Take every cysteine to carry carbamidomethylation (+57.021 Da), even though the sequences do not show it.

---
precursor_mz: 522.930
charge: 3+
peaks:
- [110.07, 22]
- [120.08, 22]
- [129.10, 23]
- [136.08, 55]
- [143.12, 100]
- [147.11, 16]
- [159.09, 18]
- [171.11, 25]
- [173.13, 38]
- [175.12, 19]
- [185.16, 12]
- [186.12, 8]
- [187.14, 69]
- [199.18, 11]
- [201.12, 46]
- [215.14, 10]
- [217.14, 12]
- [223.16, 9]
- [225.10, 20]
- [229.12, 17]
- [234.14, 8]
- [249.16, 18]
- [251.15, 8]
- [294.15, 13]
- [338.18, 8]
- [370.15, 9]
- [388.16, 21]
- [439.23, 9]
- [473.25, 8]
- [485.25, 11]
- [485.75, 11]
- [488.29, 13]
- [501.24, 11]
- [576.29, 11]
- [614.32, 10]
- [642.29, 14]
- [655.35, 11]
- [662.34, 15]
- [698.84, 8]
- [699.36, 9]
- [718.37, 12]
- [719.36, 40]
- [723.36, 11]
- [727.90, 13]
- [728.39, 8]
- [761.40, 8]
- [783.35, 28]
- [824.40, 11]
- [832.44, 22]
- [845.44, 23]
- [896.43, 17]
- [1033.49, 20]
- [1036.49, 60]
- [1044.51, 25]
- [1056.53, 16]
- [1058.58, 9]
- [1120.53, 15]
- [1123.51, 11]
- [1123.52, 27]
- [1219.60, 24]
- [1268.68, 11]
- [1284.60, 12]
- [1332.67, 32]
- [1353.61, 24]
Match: GLLYSHIGWM[+15.9949]VM[+15.9949]K - 98%
Modified residues: oxidation on M10 and oxidation on M12 | Explained intensity: 40% | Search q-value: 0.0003 | Protein: Acyl-CoA desaturase (SMACR_01733, A0A8S9A0Z2) | Protein's organism: Sordaria macrospora
Annotated peaks:
- 110.07: imm. H
- 129.10: y1-H2O
- 136.08: imm. Y
- 143.12: a2
- 147.11: y1
- 159.09: imm. W
- 171.11: b2
- 294.15: y2
- 338.18: int(SHI)
- 370.15: int(YSH-H2O)
- 388.16: int(YSH)
- 501.24: int(LYSH)
- 698.84: y11 2+
- 719.36: y6-CH4SO
- 783.35: y6
- 896.43: y7
- 1033.49: y8
- 1056.53: y9-CH4SO
- 1120.53: y9
- 1332.67: y11-CH4SO

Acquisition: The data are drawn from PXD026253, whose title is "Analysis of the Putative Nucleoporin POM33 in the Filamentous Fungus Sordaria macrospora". Origin (species): Sordaria macrospora. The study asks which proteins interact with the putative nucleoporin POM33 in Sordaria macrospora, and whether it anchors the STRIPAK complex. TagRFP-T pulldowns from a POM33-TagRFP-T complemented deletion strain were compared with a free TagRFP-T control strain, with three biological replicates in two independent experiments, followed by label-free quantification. Protein cleavage by trypsin. Recorded on Q Exactive HF. Fragments with a clear isotope pattern were recalculated as singly charged ions.